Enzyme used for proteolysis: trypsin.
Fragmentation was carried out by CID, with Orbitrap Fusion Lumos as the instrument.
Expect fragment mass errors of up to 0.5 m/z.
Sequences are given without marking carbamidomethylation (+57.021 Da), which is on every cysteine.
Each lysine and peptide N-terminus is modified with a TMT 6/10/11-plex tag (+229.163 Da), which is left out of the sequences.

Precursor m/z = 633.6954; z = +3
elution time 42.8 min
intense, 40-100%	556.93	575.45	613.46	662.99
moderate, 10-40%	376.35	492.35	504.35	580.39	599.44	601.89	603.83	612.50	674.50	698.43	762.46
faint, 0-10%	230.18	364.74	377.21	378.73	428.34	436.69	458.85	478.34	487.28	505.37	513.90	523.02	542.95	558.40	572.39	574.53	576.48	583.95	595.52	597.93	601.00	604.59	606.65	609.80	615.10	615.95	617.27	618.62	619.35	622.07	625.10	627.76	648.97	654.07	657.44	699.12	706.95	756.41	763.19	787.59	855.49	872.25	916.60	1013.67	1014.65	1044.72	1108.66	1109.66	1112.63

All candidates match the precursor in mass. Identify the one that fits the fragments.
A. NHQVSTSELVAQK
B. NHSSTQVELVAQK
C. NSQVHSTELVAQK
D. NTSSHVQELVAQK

Answer D: NTSSHVQELVAQK. b and y ions with a match: 15 for A, 17 for B, 14 for C and 22 for D.

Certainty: very strong, 99%
Annotation:
| m/z | ion |
|---|---|
| 376.35 | y1 |
| 377.21 | y1 M+1 |
| 378.73 | b5^2+ |
| 492.35 | b7^2+ |
| 504.35 | y2 |
| 505.37 | y2 M+1 |
| 556.93 | b8^2+ |
| 558.40 | y3-NH3 |
| 575.45 | y3 |
| 576.48 | y3 M+1 |
| 613.46 | b9^2+ |
| 619.35 | b4 |
| 657.44 | y4-NH3 |
| 662.99 | b10^2+ |
| 674.50 | y4 |
| 698.43 | b11^2+ |
| 756.41 | b5 |
| 762.46 | b12^2+ |
| 787.59 | y5 |
| 855.49 | b6 |
| 916.60 | y6 |
| 1044.72 | y7 |
| 1112.63 | b8 |